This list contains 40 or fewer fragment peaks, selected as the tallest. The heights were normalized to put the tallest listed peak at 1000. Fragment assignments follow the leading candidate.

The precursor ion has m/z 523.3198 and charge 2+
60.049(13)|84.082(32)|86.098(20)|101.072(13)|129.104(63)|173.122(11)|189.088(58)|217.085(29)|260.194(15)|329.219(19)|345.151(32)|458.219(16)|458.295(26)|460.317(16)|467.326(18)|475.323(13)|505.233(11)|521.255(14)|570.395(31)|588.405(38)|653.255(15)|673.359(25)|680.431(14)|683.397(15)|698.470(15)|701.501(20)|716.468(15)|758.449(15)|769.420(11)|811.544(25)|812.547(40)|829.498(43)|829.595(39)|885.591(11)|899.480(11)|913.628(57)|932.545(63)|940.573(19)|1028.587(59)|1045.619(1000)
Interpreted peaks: {"y2": 260.194, "y4": 460.317, "y5": 588.405, "y6": 701.501, "b2": 217.085, "b4": 458.219, "b6": 673.359, "y5-H2O": 570.395, "y7-H2O": 811.544, "y7-NH3": 812.547, "y8-H2O": 940.573, "b7-NH3": 769.420, "a2": 189.088, "Imm-K-NH3": 84.082, "Imm-L/I": 86.098, "Imm-Q": 101.072}
Candidate: SEQLKSLKL
ID confidence: 99%
Modified residues: none | Error: +6.8 ppm | Protein match: Phosphatidate phosphatase LPIN1 (LPIN1, Q14693) | Position in protein: 632-640 | Precursor neutral mass: 1044.625 Da | Residues whose order the peaks leave open: S1-E2, K8-L9

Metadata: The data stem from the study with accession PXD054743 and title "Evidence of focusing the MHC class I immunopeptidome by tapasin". Material from Homo sapiens was analysed. The sample: strain: LCL 721.220; material: B-lymphoblast cell line; genotype: HLA-B*44:05 with tapasin; extract: MHC class I immunoaffinity purified peptides, acid eluted; fraction: 6. Enzyme field: none; sample not digested. Spectra from TripleTOF 5600.